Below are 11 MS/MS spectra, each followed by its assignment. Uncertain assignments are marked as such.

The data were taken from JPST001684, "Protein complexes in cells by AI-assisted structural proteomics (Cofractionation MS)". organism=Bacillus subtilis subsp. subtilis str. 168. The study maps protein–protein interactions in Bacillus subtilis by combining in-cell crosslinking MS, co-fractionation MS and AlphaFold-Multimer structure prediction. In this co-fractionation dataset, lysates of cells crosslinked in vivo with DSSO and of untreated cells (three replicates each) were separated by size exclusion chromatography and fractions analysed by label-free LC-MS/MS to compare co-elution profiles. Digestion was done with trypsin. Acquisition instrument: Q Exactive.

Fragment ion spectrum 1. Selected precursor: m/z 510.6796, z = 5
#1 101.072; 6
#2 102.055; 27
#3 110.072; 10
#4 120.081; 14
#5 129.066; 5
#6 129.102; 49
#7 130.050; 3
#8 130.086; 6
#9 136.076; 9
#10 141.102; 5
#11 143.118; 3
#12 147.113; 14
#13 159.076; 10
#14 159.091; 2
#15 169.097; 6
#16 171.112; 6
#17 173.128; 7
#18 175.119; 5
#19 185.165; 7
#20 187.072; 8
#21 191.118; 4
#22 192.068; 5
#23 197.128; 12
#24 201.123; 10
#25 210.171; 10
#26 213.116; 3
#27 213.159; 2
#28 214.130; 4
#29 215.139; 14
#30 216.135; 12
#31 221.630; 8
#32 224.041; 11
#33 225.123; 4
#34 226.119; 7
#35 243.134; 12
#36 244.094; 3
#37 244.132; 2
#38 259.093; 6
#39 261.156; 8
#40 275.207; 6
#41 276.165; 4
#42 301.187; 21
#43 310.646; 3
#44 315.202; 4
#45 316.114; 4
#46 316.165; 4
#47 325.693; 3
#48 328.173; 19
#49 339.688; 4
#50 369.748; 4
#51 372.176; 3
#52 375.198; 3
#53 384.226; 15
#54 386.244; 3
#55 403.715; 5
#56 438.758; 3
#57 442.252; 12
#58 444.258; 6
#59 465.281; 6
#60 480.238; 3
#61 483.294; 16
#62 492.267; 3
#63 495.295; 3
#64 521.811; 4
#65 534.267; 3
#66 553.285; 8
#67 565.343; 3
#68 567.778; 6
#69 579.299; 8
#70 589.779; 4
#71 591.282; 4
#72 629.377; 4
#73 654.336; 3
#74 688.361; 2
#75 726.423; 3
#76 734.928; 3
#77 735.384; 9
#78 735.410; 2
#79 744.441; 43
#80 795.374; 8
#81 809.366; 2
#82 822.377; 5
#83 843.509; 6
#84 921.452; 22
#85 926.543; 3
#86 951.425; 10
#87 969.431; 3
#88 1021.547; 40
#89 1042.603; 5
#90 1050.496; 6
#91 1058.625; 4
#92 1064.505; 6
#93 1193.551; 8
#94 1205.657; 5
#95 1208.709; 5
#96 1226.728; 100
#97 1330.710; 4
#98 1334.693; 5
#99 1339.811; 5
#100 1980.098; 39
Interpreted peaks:
m/z 147.11: y1
m/z 275.21: y2
m/z 1042.60: y9
m/z 521.81: y9^2
m/z 629.38: y11^2
m/z 480.24: b4
m/z 579.30: b5
m/z 339.69: b6^2
m/z 735.38: b7
m/z 403.72: b8^2
m/z 921.45: b9
m/z 1050.50: b10
m/z 589.78: b11^2
m/z 129.10: y1-H2O
m/z 130.09: y1-NH3
m/z 101.07: immonium Q
m/z 102.06: immonium E
m/z 110.07: immonium H
Ranking:
1) HRGEVVGADEQISKPEISDLIKK as its M+1 isotope, 90%
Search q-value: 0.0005
Source protein: Chemotaxis protein CheV (cheV, P37599)
Protein positions: 274-296
Measured neutral mass: 2548.362 Da (M+1 peak)

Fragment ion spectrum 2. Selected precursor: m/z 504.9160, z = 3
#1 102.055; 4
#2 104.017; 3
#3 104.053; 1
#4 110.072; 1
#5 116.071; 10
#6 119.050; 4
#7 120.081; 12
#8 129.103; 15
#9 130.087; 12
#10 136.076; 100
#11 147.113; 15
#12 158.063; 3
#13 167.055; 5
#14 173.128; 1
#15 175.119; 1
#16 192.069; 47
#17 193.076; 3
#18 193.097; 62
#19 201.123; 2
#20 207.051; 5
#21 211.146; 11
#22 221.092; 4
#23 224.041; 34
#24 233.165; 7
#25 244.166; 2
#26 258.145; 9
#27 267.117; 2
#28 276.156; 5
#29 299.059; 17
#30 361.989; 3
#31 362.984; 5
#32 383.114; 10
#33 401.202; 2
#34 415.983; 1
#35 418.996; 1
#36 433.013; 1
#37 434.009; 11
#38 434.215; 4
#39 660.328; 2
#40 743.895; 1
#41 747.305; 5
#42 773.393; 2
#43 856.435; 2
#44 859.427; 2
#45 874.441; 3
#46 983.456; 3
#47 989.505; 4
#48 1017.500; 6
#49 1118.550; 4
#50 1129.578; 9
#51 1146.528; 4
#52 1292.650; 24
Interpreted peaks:
m/z 147.11: y1
m/z 276.16: y2
m/z 1129.58: y9
m/z 1292.65: y10
m/z 221.09: b2
m/z 129.10: y1-H2O
m/z 130.09: y1-NH3
m/z 258.15: y2-H2O
m/z 401.20: y3-H2O
m/z 193.10: a2
m/z 434.22: int YNR
m/z 102.06: immonium E
m/z 136.08: immonium Y
Ranking:
1) GYYNRPELTE(+14.02)EK, 35%
Measured neutral mass: 1511.726 Da

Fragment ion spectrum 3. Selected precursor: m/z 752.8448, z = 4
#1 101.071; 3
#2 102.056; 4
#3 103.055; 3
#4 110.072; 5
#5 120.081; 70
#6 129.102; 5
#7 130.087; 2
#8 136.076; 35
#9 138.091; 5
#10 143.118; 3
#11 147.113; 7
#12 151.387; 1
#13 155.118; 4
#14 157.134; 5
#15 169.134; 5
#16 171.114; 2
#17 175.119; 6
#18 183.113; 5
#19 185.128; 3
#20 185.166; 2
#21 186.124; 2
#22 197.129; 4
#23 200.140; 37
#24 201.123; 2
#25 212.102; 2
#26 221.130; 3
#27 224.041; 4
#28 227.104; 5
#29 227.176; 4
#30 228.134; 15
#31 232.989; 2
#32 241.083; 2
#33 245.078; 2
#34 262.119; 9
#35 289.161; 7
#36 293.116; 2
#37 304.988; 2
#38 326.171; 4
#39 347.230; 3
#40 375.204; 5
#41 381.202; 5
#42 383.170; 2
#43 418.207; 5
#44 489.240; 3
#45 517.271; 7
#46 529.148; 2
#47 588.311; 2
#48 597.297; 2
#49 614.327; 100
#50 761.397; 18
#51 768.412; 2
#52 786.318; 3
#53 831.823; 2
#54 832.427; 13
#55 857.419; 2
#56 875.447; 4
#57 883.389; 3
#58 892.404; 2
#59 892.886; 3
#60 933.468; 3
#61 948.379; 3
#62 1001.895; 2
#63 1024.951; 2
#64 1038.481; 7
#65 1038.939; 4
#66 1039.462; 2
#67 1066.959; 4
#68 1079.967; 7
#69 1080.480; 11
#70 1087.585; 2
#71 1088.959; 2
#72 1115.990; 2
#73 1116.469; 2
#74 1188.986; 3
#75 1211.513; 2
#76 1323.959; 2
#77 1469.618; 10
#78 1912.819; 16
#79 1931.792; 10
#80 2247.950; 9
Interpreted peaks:
m/z 175.12: y1
m/z 289.16: y2
m/z 418.21: y3
m/z 517.27: y4
m/z 614.33: y5
m/z 761.40: y6
m/z 381.20: y6^2
m/z 832.43: y7
m/z 933.47: y8
m/z 228.13: b2
m/z 375.20: b3
m/z 489.24: b4
m/z 588.31: b5
m/z 1469.62: b13
m/z 1912.82: b17
m/z 2247.95: b20
m/z 597.30: y5-NH3
m/z 200.14: a2
m/z 169.13: int VP-CO
m/z 197.13: int VP
m/z 262.12: int FN
m/z 326.17: int PVE
m/z 102.06: immonium E
m/z 120.08: immonium F
m/z 136.08: immonium Y
Ranking:
1) NLFNVPETSSNLDINSEYTAFPVENR + a calcium ion in place of two protons (+37.947 Da) (site open), 90%
Source protein: Global transcriptional regulator CodY (codY, P39779)
Protein positions: 78-103
Measured neutral mass: 3007.350 Da

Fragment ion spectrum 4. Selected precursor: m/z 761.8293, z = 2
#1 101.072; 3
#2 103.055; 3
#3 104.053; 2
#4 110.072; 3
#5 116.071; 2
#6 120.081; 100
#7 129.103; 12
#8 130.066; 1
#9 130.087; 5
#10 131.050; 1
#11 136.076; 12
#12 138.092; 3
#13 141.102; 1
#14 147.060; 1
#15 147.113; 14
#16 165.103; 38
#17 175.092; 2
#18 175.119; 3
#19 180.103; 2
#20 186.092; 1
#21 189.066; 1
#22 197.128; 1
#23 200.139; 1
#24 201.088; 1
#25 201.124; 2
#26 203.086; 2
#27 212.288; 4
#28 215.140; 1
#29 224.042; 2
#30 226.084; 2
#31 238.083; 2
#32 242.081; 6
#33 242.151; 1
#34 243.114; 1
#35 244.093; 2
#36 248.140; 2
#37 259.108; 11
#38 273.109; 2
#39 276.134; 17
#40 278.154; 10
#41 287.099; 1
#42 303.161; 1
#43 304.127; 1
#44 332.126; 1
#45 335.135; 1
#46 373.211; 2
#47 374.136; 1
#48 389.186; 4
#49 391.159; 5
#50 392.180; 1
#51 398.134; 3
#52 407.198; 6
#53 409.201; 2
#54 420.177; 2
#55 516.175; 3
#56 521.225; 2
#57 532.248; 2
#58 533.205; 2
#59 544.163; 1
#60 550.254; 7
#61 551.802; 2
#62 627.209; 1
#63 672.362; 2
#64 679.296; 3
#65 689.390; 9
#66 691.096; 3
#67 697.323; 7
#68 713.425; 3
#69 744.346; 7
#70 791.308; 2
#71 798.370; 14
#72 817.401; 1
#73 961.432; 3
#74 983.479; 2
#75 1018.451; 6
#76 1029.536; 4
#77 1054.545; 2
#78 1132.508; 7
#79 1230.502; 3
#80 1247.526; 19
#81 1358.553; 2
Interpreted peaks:
m/z 147.11: y1
m/z 278.15: y2
m/z 407.20: y3
m/z 550.25: y4
m/z 697.32: y5
m/z 798.37: y6
m/z 961.43: y7
m/z 1018.45: y8
m/z 1132.51: y9
m/z 1247.53: y10
m/z 276.13: b2
m/z 391.16: b3
m/z 129.10: y1-H2O
m/z 130.09: y1-NH3
m/z 389.19: y3-H2O
m/z 532.25: y4-H2O
m/z 1230.50: y10-NH3
m/z 679.30: y11-H2O^2
m/z 259.11: b2-NH3
m/z 374.14: b3-NH3
m/z 248.14: a2
m/z 244.09: int QD
m/z 273.11: int E(+14.02)E
m/z 287.10: int DNG
m/z 335.14: int NGY
m/z 392.18: int TFE(+14.02)
m/z 420.18: int FE(+14.02)E
m/z 521.23: int TFE(+14.02)E
m/z 101.07: immonium Q
m/z 104.05: immonium M
m/z 120.08: immonium F
m/z 136.08: immonium Y
Ranking:
1) FQDNGYTFE(+14.02)EMK, 90%
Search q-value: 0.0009
Source protein: Aspartate-semialdehyde dehydrogenase (asd, Q04797)
Protein positions: 210-221
Measured neutral mass: 1521.644 Da

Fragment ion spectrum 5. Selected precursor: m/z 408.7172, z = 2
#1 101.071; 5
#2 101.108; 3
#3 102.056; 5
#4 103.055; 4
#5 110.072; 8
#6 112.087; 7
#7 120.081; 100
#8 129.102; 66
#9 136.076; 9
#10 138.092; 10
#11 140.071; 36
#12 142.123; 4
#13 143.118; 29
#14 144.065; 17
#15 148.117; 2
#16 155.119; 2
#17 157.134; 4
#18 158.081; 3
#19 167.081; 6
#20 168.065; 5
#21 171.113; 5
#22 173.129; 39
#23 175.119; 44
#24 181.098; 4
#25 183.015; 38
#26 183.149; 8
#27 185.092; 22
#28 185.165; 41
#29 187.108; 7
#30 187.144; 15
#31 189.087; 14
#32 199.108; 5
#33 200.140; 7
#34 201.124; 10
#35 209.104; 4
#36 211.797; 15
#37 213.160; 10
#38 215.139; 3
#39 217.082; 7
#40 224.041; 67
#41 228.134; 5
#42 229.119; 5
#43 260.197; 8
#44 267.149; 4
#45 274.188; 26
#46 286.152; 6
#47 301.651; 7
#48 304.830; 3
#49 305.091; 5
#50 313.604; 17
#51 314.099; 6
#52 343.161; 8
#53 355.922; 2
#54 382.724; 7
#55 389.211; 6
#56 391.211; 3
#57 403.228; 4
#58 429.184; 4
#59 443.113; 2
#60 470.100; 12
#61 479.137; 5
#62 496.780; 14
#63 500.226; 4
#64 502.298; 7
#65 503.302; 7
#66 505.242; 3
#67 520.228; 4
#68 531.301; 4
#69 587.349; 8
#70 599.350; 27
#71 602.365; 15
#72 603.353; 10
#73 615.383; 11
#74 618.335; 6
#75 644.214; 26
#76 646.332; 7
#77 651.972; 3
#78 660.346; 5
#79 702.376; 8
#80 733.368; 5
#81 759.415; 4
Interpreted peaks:
m/z 175.12: y1
m/z 274.19: y2
m/z 389.21: y3
m/z 502.30: y4
m/z 599.35: y5
m/z 217.08: b2
m/z 189.09: a2
m/z 112.09: immonium R-NH3
m/z 503.30: y4 13C
Ranking:
1) DTPIDVR as its M+1 isotope, 75%
Measured neutral mass: 815.420 Da (M+1 peak)

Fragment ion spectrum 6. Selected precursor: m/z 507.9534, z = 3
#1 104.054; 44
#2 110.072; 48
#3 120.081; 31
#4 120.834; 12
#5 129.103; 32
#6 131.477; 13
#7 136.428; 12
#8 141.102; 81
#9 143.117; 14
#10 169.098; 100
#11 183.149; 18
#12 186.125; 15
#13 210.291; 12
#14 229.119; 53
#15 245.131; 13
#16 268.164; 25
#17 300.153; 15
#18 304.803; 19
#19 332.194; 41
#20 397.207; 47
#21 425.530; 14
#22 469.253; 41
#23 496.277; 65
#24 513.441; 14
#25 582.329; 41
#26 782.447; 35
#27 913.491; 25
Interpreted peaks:
m/z 332.19: y4
m/z 469.25: y5
m/z 582.33: y6
m/z 782.45: y8
m/z 913.49: y9
m/z 169.10: b2
m/z 268.16: b3
m/z 397.21: b4
m/z 496.28: b5
m/z 129.10: y1-H2O
m/z 186.13: y2-H2O
m/z 141.10: a2
m/z 229.12: int VE
m/z 245.13: int IM
m/z 300.15: int AVE
m/z 104.05: immonium M
m/z 110.07: immonium H
Ranking:
1) PAVEVIMTVLHAGGK, 99%
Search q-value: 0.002
Source protein: DNA gyrase subunit B (gyrB, P05652)
Protein positions: 91-105
Measured neutral mass: 1520.838 Da

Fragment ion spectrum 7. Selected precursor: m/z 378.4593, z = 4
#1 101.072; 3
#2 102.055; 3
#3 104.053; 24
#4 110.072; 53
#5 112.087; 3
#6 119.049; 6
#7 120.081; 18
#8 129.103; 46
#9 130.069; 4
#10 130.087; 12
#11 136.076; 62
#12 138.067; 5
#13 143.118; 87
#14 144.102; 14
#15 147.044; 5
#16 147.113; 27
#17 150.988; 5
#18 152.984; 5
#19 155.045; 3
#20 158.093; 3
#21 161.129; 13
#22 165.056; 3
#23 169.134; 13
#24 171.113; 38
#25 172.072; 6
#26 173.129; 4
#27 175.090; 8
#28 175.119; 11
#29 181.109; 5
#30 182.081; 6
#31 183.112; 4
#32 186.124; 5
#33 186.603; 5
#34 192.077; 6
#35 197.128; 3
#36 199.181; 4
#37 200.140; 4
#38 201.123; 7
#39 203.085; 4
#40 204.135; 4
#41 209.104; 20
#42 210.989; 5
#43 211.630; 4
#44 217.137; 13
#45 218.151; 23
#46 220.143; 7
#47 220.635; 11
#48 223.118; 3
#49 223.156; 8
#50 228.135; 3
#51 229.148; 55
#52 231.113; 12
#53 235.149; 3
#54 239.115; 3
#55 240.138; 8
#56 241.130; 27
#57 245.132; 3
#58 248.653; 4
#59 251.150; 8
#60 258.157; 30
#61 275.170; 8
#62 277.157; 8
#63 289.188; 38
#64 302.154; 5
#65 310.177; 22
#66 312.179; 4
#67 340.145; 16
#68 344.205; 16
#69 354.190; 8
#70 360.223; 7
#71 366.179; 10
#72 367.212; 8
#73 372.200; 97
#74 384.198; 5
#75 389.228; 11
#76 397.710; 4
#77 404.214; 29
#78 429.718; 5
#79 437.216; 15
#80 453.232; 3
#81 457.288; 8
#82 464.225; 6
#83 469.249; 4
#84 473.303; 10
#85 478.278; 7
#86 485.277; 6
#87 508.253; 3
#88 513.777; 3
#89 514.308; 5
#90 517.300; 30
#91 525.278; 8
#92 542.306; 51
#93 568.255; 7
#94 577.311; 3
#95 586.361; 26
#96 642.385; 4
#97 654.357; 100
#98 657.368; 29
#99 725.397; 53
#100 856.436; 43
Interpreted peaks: no assignments
Ranking: none found
Measured neutral mass: 1509.808 Da

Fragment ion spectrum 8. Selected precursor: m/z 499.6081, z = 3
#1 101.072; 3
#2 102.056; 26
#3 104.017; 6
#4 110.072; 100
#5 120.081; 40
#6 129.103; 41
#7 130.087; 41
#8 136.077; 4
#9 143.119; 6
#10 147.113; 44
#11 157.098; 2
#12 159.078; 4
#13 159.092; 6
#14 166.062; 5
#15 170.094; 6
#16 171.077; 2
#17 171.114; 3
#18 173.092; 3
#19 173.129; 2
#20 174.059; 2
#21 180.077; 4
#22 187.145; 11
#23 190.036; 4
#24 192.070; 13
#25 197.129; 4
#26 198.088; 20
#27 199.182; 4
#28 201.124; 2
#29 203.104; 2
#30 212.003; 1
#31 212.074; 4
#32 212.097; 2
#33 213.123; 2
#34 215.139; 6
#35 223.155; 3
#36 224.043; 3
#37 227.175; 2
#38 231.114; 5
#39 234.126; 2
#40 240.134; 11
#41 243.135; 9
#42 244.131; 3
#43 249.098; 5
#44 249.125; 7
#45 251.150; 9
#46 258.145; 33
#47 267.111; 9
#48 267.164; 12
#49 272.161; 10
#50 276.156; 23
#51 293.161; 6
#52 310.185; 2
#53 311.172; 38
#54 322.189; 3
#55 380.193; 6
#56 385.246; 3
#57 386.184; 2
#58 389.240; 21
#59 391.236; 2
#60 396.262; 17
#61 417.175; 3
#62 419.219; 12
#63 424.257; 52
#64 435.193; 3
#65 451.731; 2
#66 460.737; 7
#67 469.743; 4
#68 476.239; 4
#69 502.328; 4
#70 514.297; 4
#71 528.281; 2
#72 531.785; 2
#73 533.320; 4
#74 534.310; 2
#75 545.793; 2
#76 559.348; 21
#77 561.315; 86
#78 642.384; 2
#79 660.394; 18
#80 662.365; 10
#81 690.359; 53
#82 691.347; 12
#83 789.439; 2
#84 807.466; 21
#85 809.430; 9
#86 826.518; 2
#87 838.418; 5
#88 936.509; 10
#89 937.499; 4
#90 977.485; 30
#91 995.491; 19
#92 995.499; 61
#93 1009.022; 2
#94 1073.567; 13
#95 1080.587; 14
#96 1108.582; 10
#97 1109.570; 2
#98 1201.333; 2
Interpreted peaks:
m/z 147.11: y1
m/z 276.16: y2
m/z 389.24: y3
m/z 502.33: y4
m/z 559.35: y5
m/z 660.39: y6
m/z 807.47: y7
m/z 936.51: y8
m/z 1073.57: y9
m/z 198.09: b2
m/z 311.17: b3
m/z 424.26: b4
m/z 561.32: b5
m/z 690.36: b6
m/z 419.22: b7^2
m/z 469.74: b8^2
m/z 995.49: b9
m/z 1108.58: b10
m/z 129.10: y1-H2O
m/z 130.09: y1-NH3
m/z 258.15: y2-H2O
m/z 642.38: y6-H2O
m/z 322.19: y6-NH3^2
m/z 528.28: y9-H2O^2
m/z 180.08: b2-H2O
m/z 293.16: b3-H2O
m/z 460.74: b8-H2O^2
m/z 977.49: b9-H2O
m/z 545.79: b10-H2O^2
m/z 101.07: a1
m/z 170.09: a2
m/z 396.26: a4
m/z 533.32: a5
m/z 662.37: a6
m/z 1080.59: a10
m/z 143.12: int GL-CO
m/z 159.08: int TG
m/z 171.11: int GL
m/z 199.18: int II-CO
m/z 215.14: int LE-CO
m/z 223.16: int IH-CO
m/z 227.18: int II
m/z 231.11: int FT-H2O
m/z 243.14: int LE
m/z 249.10: int HE-H2O
m/z 249.13: int FT
m/z 251.15: int IH
m/z 267.11: int HE
m/z 272.16: int TGL
m/z 380.19: int IHE
m/z 385.25: int TGLL
m/z 102.06: immonium E
m/z 110.07: immonium H
m/z 120.08: immonium F
Ranking:
1) QS(-18.01)IIHEFTGLLEK, 85%
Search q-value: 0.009
Source protein: Coproheme decarboxylase (chdC, P39645)
Protein positions: 40-52
Measured neutral mass: 1495.802 Da

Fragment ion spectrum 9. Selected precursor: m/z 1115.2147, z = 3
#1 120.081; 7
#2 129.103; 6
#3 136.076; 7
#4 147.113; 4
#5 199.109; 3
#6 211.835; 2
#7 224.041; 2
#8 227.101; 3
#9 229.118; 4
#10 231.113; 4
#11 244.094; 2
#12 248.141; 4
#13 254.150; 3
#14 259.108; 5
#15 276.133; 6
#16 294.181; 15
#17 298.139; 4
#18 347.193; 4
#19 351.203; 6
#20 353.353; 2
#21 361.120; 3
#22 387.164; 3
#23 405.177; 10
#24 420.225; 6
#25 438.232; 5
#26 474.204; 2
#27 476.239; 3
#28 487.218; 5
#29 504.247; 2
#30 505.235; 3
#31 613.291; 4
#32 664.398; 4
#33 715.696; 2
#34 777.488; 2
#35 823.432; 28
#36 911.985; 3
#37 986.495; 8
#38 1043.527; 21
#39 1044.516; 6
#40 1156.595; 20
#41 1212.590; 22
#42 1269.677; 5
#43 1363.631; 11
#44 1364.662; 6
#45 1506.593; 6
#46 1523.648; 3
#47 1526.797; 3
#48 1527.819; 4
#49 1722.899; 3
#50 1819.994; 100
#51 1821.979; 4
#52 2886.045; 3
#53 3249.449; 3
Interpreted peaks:
m/z 147.11: y1
m/z 347.19: y3
m/z 476.24: y4
m/z 613.29: y5
m/z 823.43: y7
m/z 986.50: y8
m/z 1043.53: y9
m/z 1156.60: y10
m/z 1269.68: y11
m/z 1526.80: y14
m/z 1819.99: y17
m/z 276.13: b2
m/z 405.18: b3
m/z 504.25: b4
m/z 1523.65: b13
m/z 129.10: y1-H2O
m/z 259.11: b2-NH3
m/z 387.16: b3-H2O
m/z 487.22: b4-NH3
m/z 1506.59: b13-NH3
m/z 248.14: a2
m/z 229.12: int EV
m/z 244.09: int QD
m/z 254.15: int PVG
m/z 294.18: int PPV
m/z 351.20: int PPVG
m/z 438.23: int PPVGS
m/z 120.08: immonium F
m/z 136.08: immonium Y
Ranking:
1) QFEVEM(+15.99)DASNQDLPPVGSLILGYPIHEAEK as its M+1 isotope, 85%
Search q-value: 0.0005
Source protein: Uncharacterized protein YccF (yccF, O34478)
Protein positions: 150-179
Measured neutral mass: 3342.622 Da (M+1 peak)

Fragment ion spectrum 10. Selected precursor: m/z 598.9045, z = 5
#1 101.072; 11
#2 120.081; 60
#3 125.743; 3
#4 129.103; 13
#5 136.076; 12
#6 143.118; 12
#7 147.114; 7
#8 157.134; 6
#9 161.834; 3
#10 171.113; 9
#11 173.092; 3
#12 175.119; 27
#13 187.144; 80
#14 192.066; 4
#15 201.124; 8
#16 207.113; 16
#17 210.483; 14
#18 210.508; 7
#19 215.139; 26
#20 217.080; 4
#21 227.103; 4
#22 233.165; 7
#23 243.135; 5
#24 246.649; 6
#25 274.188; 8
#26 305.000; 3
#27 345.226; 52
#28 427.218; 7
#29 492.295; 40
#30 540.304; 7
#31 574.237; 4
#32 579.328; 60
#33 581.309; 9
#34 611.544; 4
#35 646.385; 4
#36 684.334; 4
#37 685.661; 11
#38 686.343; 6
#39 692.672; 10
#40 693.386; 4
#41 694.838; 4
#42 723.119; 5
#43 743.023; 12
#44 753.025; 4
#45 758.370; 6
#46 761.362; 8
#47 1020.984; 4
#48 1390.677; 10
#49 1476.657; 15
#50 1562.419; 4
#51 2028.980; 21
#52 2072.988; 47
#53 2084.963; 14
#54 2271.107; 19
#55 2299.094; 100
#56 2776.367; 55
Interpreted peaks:
m/z 175.12: y1
m/z 274.19: y2
m/z 345.23: y3
m/z 492.30: y4
m/z 246.65: y4^2
m/z 579.33: y5
m/z 2776.37: y24
m/z 215.14: b2
m/z 1476.66: b13
m/z 2072.99: b18
m/z 2299.09: b20
m/z 187.14: a2
m/z 2271.11: a20
m/z 143.12: int GI-CO
m/z 171.11: int GI
m/z 173.09: int AT
m/z 201.12: int LS
m/z 227.10: int PE
m/z 243.14: int EL
m/z 427.22: int PELS
m/z 101.07: immonium Q
m/z 120.08: immonium F
m/z 136.08: immonium Y
Ranking:
1) TLATQGIQTYVFDELRPTPELSFAVR + a calcium ion in place of two protons (+37.947 Da) (site open), 40%
Measured neutral mass: 2989.486 Da

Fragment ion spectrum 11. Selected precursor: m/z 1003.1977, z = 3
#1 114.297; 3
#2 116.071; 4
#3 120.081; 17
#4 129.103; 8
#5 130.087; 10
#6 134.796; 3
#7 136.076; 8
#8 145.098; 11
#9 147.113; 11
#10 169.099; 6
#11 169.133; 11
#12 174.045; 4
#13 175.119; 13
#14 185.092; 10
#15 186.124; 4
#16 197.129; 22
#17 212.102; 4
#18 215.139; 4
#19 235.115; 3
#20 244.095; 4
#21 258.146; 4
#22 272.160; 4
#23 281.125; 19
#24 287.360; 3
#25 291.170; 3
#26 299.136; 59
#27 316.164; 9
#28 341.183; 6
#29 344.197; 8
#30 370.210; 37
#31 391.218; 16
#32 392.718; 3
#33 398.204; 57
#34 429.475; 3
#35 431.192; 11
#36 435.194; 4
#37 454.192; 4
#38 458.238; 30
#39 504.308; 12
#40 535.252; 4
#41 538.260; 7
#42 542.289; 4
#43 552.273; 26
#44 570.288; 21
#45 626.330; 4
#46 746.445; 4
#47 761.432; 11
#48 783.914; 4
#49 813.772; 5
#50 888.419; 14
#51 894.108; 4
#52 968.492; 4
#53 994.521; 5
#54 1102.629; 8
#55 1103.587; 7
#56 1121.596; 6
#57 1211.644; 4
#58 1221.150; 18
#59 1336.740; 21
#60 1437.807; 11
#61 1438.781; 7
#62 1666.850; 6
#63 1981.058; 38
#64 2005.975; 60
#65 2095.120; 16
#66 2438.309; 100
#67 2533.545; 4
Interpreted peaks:
m/z 147.11: y1
m/z 391.22: y3
m/z 504.31: y4
m/z 761.43: y7
m/z 1102.63: y10
m/z 1336.74: y12
m/z 1437.81: y13
m/z 1981.06: y18
m/z 2095.12: y19
m/z 1121.60: y20^2
m/z 2438.31: y22
m/z 570.29: b6
m/z 129.10: y1-H2O
m/z 130.09: y1-NH3
m/z 272.16: y2-H2O
m/z 454.19: b5-NH3
m/z 552.27: b6-H2O
m/z 145.10: a2
m/z 258.15: int ISG
m/z 281.13: int PSN-H2O
m/z 299.14: int PSN
m/z 316.16: int PAF
m/z 344.20: int PVF
m/z 398.20: int PSNV
m/z 431.19: int PAFD
m/z 458.24: int PVFN
m/z 626.33: int PVFNPA
m/z 120.08: immonium F
Ranking:
1) TAPSNVPVFNPAFDITPHDLISGIITE(+14.02)K, 40%
Measured neutral mass: 3006.571 Da